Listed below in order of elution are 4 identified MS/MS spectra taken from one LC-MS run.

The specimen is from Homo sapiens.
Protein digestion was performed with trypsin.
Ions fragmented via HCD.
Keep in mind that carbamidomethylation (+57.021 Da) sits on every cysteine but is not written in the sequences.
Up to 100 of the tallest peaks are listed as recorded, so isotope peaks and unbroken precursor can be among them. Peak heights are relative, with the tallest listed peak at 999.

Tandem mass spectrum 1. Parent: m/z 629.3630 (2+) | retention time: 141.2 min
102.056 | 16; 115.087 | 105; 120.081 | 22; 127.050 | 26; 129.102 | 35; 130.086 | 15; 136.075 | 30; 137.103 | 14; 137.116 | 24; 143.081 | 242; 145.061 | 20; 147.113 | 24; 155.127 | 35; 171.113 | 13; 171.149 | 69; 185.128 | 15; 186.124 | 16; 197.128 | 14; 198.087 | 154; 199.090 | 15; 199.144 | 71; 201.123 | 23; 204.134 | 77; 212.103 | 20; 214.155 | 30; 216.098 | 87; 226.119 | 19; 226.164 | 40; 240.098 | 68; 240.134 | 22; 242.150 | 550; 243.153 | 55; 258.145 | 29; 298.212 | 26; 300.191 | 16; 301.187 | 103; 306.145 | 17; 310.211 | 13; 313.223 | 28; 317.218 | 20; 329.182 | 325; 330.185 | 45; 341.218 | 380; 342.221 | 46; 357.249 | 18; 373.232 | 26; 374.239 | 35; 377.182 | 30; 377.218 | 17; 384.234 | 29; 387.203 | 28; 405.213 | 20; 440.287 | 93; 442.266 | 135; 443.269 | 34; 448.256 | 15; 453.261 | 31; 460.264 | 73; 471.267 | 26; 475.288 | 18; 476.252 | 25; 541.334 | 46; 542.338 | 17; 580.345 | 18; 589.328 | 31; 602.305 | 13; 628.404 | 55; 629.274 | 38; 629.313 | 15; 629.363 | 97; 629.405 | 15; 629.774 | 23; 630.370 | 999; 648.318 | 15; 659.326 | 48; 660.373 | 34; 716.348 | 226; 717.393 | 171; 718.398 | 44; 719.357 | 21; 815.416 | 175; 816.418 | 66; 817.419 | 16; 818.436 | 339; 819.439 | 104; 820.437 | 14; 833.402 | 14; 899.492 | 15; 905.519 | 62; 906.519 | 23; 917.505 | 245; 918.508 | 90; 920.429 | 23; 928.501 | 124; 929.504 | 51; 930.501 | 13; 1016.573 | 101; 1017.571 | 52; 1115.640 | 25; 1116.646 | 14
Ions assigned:
- 147.11: y1 +K
- 204.13: y2 +G
- 317.22: y3 +I
- 374.24: y4 +G
- 475.29: y5 +T
- 589.33: y6 +N
- 660.37: y7 +A
- 717.39: y8 +G
- 818.44: y9 +T
- 917.51: y10 +V
- 1016.57: y11 +V
- 1115.64: y12 +V
- 143.08: b1 +(carb)-V
- 242.15: b2 +V
- 341.22: b3 +V
- 440.29: b4 +V
- 541.33: b5 +T
- 129.10: y1-18
- 130.09: y1-17
- 186.12: y2-18
- 300.19: y3-17
- 899.49: y10-18
- 580.35: b6-18
- 115.09: a1
- 214.16: a2
- 313.22: a3
- 629.36: precursor^2
- 171.11: internal GI
- 171.15: internal VV-28
- 198.09: internal NT-18
- 199.14: internal VV
- 201.12: internal VT
- 216.10: internal NT
- 240.13: internal VTG-18
- 258.15: internal VTG
- 298.21: internal VVV
- 329.18: internal VTGA
- 199.09: internal NT-18 M+1
- 243.15: b2 M+1
- 330.19: internal VTGA M+1
- 342.22: b3 M+1
- 542.34: b5 M+1
- 718.40: y8 M+1
- 819.44: y9 M+1
- 820.44: y9 M+2
- 918.51: y10 M+1
- 1017.57: y11 M+1
- 1116.65: y12 M+1
Match: (carb)-VVVVTGANTGIGK
Estimated probability: 99%
Alternative assignments: -
Modifications: carbamylation on the N-terminus
Intensity explained: 58%

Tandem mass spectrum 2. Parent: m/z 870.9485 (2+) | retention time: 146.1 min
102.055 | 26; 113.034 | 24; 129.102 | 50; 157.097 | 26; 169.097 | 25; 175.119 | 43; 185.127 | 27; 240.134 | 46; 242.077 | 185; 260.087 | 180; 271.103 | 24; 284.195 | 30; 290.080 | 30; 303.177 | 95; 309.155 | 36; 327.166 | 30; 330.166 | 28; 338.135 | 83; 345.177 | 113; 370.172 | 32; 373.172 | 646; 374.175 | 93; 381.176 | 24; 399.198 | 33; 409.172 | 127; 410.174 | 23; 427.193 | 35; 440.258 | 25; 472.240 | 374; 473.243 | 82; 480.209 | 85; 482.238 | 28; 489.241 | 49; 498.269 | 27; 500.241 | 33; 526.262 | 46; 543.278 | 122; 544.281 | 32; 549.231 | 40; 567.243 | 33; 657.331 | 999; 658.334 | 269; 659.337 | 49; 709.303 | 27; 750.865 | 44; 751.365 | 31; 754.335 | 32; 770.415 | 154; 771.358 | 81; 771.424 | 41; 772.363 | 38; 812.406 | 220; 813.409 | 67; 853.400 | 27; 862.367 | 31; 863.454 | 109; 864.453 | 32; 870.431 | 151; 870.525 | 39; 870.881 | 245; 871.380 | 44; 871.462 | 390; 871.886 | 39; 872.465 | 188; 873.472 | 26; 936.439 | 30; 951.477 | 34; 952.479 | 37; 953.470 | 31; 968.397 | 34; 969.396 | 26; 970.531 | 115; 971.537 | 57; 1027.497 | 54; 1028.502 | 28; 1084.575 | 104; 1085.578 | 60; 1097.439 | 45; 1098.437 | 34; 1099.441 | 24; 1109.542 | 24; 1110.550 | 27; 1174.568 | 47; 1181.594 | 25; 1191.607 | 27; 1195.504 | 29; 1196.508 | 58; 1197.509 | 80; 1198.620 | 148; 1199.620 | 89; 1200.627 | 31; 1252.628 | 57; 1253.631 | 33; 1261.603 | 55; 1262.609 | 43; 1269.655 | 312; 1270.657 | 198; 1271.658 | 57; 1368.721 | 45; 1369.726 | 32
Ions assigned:
- 175.12: y1 +R
- 303.18: y2 +Q
- 489.24: y4 +GE
- 770.42: y7 +LPA
- 970.53: y9 +VT
- 1198.62: y11 +NN
- 1269.66: y12 +A
- 1368.72: y13 +V
- 260.09: b2 +(carb)-SE
- 373.17: b3 +L
- 472.24: b4 +V
- 543.28: b5 +A
- 771.36: b7 +NN
- 1252.63: y12-17
- 242.08: b2-18
- 754.34: b7-17
- 853.40: b8-17
- 953.47: b9-18
- 345.18: a3
- 169.10: internal PA
- 284.20: internal LVA
- 399.20: internal VANN
- 102.06: imm(E)
- 374.18: b3 M+1
- 473.24: b4 M+1
- 544.28: b5 M+1
- 771.42: y7 M+1
- 772.36: b7 M+1
- 971.54: y9 M+1
- 1199.62: y11 M+1
- 1200.63: y11 M+2
- 1253.63: y12-17 M+1
- 1270.66: y12 M+1
- 1271.66: y12 M+2
- 1369.73: y13 M+1
Match: (carb)-SELVANNVTLPAGEQR
Estimated probability: 99%
Alternative assignments: -
Modifications: carbamylation on the N-terminus
Intensity explained: 43%

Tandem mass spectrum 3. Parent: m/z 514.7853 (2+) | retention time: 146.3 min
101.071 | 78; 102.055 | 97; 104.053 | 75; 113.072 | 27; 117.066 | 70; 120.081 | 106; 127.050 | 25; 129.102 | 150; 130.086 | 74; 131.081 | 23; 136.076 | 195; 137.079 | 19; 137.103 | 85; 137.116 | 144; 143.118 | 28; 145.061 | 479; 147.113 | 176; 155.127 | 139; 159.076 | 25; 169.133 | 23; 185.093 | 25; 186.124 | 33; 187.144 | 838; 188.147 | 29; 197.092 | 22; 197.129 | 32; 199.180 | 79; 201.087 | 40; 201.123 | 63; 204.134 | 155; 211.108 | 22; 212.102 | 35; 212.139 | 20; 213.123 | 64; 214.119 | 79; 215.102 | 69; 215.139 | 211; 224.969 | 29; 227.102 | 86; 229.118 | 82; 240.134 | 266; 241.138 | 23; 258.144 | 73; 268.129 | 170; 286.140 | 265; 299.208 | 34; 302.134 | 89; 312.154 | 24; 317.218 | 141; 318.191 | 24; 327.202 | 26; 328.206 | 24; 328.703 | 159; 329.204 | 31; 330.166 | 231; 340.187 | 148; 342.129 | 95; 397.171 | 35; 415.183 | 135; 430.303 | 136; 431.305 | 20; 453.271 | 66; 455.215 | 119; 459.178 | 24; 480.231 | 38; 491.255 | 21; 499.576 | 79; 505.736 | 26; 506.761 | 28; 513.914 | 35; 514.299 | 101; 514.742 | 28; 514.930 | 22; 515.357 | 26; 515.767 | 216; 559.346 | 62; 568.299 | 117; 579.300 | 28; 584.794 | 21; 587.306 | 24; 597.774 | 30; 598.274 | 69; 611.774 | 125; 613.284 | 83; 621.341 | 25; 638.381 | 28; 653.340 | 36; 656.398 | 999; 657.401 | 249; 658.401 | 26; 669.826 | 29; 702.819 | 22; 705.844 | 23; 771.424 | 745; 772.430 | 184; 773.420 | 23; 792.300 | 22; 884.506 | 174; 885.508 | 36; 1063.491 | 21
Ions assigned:
- 147.11: y1 +K
- 204.13: y2 +G
- 317.22: y3 +L
- 430.30: y4 +L
- 559.35: y5 +E
- 656.40: y6 +P
- 328.70: y6^2
- 771.42: y7 +D
- 884.51: y8 +I
- 145.06: b1 +(carb)-T
- 258.14: b2 +I
- 129.10: y1-18
- 130.09: y1-17
- 186.12: y2-18
- 299.21: y3-18
- 638.38: y6-18
- 240.13: b2-18
- 117.07: a1
- 340.19: internal PEL
- 342.13: internal DPE
- 453.27: internal PELL
- 455.22: internal IDPE
- 102.06: imm(E)
- 241.14: b2-18 M+1
- 329.20: y6^2 M+1
- 431.31: y4 M+1
- 657.40: y6 M+1
- 658.40: y6 M+2
- 772.43: y7 M+1
- 885.51: y8 M+1
Match: (carb)-TIDPELLGK
Estimated probability: 99%
Alternative assignments: -
Modifications: carbamylation on the N-terminus
Intensity explained: 49%

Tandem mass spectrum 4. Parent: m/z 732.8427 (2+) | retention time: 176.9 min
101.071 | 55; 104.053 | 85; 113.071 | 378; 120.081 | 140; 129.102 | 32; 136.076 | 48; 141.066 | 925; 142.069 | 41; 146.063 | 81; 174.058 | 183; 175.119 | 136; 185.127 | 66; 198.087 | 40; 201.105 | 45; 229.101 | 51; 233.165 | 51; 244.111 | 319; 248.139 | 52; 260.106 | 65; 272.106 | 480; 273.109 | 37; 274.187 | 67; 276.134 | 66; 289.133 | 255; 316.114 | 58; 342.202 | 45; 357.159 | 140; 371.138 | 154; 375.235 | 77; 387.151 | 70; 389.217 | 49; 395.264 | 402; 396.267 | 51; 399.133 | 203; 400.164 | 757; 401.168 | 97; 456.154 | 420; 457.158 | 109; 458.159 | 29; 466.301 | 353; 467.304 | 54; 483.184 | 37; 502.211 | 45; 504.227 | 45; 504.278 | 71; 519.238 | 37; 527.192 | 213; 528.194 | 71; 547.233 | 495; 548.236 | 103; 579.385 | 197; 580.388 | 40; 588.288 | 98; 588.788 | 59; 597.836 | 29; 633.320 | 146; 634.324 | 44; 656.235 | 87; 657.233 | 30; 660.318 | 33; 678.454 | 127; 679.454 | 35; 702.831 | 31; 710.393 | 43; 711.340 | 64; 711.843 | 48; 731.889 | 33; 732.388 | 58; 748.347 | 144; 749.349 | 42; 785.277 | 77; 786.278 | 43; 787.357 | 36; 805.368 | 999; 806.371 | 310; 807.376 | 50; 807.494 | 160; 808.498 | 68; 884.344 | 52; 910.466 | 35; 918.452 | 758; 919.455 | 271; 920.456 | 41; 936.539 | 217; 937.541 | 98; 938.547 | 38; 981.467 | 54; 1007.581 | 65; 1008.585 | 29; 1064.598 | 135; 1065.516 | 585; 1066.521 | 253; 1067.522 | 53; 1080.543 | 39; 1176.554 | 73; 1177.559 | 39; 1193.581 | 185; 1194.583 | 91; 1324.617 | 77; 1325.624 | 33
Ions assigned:
- 175.12: y1 +R
- 274.19: y2 +V
- 375.24: y3 +T
- 504.28: y4 +E
- 633.32: y5 +E
- 748.35: y6 +D
- 805.37: y7 +G
- 918.45: y8 +L
- 1065.52: y9 +F
- 1193.58: y10 +Q
- 1324.62: y11 +M
- 141.07: b1 +(carb)-P
- 272.11: b2 +M
- 400.16: b3 +Q
- 547.23: b4 +F
- 660.32: b5 +L
- 787.36: y7-18
- 1176.55: y10-17
- 588.29: y10-18^2
- 113.07: a1
- 244.11: a2
- 519.24: a4
- 248.14: internal QF-28
- 260.11: internal MQ
- 276.13: internal QF
- 389.22: internal QFL
- 101.07: imm(Q)
- 104.05: imm(M)
- 120.08: imm(F)
- 142.07: b1 M+1
- 273.11: b2 M+1
- 401.17: b3 M+1
- 548.24: b4 M+1
- 588.79: y10-18^2 M+1
- 634.32: y5 M+1
- 749.35: y6 M+1
- 806.37: y7 M+1
- 807.38: y7 M+2
- 919.46: y8 M+1
- 920.46: y8 M+2
- 1066.52: y9 M+1
- 1067.52: y9 M+2
- 1177.56: y10-17 M+1
- 1194.58: y10 M+1
- 1325.62: y11 M+1
Match: (carb)-PMQFLGDEETVR
Estimated probability: 99%
Alternative assignments: -
Modifications: carbamylation on the N-terminus
Intensity explained: 63%